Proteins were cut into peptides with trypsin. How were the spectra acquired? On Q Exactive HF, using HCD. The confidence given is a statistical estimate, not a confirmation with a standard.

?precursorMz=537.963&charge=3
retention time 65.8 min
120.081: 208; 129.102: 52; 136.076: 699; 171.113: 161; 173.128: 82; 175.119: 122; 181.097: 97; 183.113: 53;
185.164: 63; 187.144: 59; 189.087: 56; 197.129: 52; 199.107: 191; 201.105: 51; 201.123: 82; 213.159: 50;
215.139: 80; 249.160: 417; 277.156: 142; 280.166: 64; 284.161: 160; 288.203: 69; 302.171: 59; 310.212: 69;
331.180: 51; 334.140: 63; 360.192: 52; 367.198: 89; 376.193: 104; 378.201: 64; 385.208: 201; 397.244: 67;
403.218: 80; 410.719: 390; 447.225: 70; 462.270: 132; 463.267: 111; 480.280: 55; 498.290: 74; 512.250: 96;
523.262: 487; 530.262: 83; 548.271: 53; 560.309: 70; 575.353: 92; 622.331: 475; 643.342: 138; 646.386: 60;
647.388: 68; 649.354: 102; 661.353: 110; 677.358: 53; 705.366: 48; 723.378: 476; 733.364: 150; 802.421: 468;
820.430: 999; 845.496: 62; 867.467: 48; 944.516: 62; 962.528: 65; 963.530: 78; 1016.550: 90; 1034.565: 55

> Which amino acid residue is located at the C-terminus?
It is arginine (R).

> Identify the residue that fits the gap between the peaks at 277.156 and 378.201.
The spacing of 101.045 matches threonine (T), whose residue mass is 101.048.

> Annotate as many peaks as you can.
175.119 y1 +R
376.193 y3 +NS
523.262 y4 +F
622.331 y5 +V
723.378 y6 +T
820.430 y7 +P
410.719 y7++
1034.565 y9 +TI
277.156 b2 +LY
378.201 b3 +T
705.366 y6-H2O
802.421 y7-H2O
1016.550 y9-H2O
360.192 b3-H2O
447.225 b4-H2O
560.309 b5-H2O
661.353 b6-H2O
249.160 a2
171.113 int(PT-CO)
173.128 int(SI-CO)
181.097 int(PT-H2O)
183.113 int(SI-H2O)
187.144 int(IT-CO)
189.087 int(TS)
197.129 int(IT-H2O)
199.107 int(PT)
201.123 int(SI)
215.139 int(IT)
284.161 int(TSI-H2O)
302.171 int(TSI)
403.218 int(TSIT)
120.081 immonium F
136.076 immonium Y

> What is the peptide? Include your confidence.
1. LYTSITIPTVFNSR 0.99

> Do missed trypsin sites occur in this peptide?
None were missed.

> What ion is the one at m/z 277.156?
The identity of the m/z 277.156 peak is b2: the first 2 residues (LY), charge 1+.

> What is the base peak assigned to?
m/z 820.430 represents y7, namely the last 7 residues (PTVFNSR), charge 1+.